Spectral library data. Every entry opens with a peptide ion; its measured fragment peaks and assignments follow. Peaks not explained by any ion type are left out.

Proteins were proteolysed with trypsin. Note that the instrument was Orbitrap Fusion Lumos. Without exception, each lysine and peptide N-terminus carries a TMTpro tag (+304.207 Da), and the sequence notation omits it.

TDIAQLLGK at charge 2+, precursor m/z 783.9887
305.214 515 tag ion
451.319 999 y1
508.342 211 y2
521.290 284 b2
621.424 622 y3
634.369 92 b3
705.411 136 b4
734.510 109 y4
833.465 288 b5
933.608 112 y6
1059.638 137 b7
Confidence: secure